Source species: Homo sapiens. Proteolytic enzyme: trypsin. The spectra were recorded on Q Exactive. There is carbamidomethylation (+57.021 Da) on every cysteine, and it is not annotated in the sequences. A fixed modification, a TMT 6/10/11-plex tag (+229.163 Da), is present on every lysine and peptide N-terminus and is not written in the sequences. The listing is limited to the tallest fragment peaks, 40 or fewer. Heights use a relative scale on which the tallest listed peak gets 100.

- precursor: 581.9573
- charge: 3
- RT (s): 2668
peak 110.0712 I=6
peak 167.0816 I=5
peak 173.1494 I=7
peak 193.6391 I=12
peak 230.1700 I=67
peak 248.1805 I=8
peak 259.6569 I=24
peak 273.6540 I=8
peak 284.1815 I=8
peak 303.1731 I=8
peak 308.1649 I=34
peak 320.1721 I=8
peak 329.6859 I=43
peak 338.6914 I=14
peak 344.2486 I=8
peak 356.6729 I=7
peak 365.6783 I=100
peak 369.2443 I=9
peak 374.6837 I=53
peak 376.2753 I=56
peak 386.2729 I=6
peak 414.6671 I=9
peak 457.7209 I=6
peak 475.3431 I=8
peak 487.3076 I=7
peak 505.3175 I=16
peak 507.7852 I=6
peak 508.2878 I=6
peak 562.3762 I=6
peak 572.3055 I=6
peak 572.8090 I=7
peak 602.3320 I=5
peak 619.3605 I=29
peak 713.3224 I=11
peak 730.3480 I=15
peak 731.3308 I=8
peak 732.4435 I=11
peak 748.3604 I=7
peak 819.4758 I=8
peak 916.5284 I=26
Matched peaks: b1²⁺ at 193.64 | cleaved tag at 230.17 | b2²⁺ at 273.65 | b3-H3PO4²⁺ at 308.16 | b4-H3PO4²⁺ at 365.68 | y1 at 376.28 | b1 at 386.27 | b4²⁺ at 414.67 | b6-H3PO4²⁺ at 457.72 | y2-H2O at 487.31 | y2 at 505.32 | y3-NH3 at 602.33 | y3 at 619.36 | b4-H3PO4 at 730.35 | y4 at 732.44 | y5 at 819.48 | y6 at 916.53
Best candidate: RCS(ph)DPSLNEK
ID confidence: firm, 99%
Precursor mass error: +4.1 ppm
Share of listed intensity explained: 60%
Protein: Phosphatidylinositol-3,5-bisphosphate 3-phosphatase MTMR3 (MTMR3, Q13615)
Protein's organism: Homo sapiens